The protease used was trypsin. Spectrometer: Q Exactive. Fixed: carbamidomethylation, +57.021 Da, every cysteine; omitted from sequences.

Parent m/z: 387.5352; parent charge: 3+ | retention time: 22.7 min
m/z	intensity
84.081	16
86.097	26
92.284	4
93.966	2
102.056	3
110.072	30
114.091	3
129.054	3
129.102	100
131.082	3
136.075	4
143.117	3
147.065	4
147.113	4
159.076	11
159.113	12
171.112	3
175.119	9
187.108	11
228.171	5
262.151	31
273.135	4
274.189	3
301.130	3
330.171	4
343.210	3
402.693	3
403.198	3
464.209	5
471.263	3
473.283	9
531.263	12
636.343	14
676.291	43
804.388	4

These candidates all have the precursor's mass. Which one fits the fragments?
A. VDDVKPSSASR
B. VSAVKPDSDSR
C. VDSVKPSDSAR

Answer: B

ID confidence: 0.99
Peak annotations: imm(K-NH3) at 84.08 | a2 at 159.11 | y1 at 175.12 | b2 at 187.11 | y2 at 262.15 | y7²⁺ at 402.69 | y4 at 464.21 | y10²⁺ at 531.26 | y6 at 676.29 | y7 at 804.39